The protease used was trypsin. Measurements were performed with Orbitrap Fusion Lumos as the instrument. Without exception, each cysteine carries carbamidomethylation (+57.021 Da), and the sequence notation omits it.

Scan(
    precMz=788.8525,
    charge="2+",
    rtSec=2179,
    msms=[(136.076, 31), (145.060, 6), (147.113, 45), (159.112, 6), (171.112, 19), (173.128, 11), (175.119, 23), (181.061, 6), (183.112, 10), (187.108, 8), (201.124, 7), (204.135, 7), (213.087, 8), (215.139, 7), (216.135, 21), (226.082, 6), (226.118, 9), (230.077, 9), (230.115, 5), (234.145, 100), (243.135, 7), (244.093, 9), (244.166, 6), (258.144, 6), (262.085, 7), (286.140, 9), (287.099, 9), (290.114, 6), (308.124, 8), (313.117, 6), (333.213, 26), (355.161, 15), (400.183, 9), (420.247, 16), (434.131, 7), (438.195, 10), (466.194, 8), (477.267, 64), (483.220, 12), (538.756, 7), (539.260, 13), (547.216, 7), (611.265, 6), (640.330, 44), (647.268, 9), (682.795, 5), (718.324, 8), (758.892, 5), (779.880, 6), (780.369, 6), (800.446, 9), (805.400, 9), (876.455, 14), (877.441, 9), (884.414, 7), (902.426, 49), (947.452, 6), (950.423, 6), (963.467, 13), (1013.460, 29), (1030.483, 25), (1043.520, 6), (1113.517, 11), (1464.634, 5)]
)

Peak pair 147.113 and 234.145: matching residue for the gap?
The match is serine (S): gap 87.032, residue mass 87.032.

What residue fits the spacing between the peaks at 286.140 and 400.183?
Subtraction gives 114.043, which matches the residue mass of asparagine (N) (114.043).

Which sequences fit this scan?
LGDNM[+15.9949]QDFYGSVSK (99%)

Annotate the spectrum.
234.145 y2, 477.267 y5, 902.426 y8, 147.113 y1, 640.330 y6, 136.076 imm(Y), 1013.460 y9-NH3, 333.213 y3, 1030.483 y9, 216.135 y2-H2O, 171.112 b2, 420.247 y4, 483.220 b5-CH4SO, 1113.517 y10-CH4SO, 286.140 b3, 244.093 internal QD, 287.099 internal GDN, 230.077 internal DN, 400.183 b4, 187.108 internal SV, 308.124 internal YGS, 547.216 b5, 434.131 internal GDNM[+15.9949], 262.085 internal NM[+15.9949], 884.414 y8-H2O, 290.114 internal YGS-H2O, 258.144 a3, 145.060 internal GS, 159.112 internal SV-CO

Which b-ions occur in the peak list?
b2, b3, b4 and b5.

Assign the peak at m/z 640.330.
Identity of m/z 640.330: y6 - the last 6 residues (YGSVSK), charge 1+.